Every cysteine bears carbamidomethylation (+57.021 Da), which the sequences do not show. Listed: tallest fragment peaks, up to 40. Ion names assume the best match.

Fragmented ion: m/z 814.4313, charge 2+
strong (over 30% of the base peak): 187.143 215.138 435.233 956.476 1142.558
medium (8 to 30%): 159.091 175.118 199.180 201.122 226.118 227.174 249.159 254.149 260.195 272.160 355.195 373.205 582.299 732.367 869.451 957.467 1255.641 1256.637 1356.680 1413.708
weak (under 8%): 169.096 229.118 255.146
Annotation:
175.118: y1 +R
435.233: y3 +PY
582.299: y4 +F
869.451: y7 +SSL
956.476: y8 +S
1142.558: y9 +W
1255.641: y10 +I
1356.680: y11 +T
1413.708: y12 +G
215.138: b2 +TL
272.160: b3 +G
373.205: b4 +T
254.149: b3-18
355.195: b4-18
187.143: a2
201.122: int SL
159.091: imm. W
ID: TLGTIWSSSLFPYR, almost certain
Mods: none | Elemental formula: C77H114N18O21 | Calculated mass: 1626.8406 Da | Intensity explained: 80% | Cleavages seen: 9 of 13 | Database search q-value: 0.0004 | Observed mass: 1626.848 Da | Order taken from the database: T1-L2, S8-L10, P12-Y13

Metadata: Digest: trypsin. MS/MS acquired on Q Exactive.